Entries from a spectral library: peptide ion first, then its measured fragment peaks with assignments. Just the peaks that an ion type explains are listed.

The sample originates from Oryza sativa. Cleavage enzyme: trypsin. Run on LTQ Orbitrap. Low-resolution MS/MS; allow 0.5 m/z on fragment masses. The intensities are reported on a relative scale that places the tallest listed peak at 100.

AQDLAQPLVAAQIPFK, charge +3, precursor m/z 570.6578
182.9 9 b(2)-NH3
391.3 21 y(3)
437.3 16 y(8)^2
468.7 100 b(9)^2
499.1 23 b(5)
504.1 42 y(4)
539.8 13 b(11)^2
542.4 70 y(10)^2
627.4 46 b(6)
632.4 22 y(5)
660.3 10 b(13)^2
698.5 3 y(13)^2
703.2 44 y(6)
724.2 24 b(7)
755.7 9 y(14)^2
774.4 81 y(7)
837.4 46 b(8)
873.2 18 y(8)
Certainty: 99%

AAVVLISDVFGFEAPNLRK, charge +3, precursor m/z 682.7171
242.1 3 b(3)
341.0 7 b(4)
454.2 15 b(5)
516.4 6 y(9)^2
567.3 15 b(6)
589.9 6 y(10)^2
635.6 20 y(17)^3
639.5 3 y(11)^2
654.3 10 b(7)
655.4 1 b(7) 13C
696.9 11 y(12)^2
740.5 55 y(13)^2
797.0 100 y(14)^2
827.4 2 y(7)
853.6 85 y(15)^2
902.9 39 y(16)^2
952.6 13 y(17)^2
Certainty: 99%

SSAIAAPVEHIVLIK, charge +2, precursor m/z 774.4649
430.2 3 b(5)
483.3 8 b(6)-H2O
501.1 6 b(6)
524.4 5 y(9)^2
559.7 4 y(10)^2
585.5 2 y(5)
595.4 9 y(11)^2
651.9 5 y(12)^2
687.4 4 y(13)^2
722.5 4 y(6)
851.4 2 y(7)
950.4 2 y(8)
1047.4 100 y(9)
1048.3 3 y(9) 13C
1076.4 2 b(11)
1118.5 32 y(10)
1175.5 6 b(12)
1189.6 27 y(11)
1288.4 8 b(13)
1401.6 8 b(14)
Certainty: 99%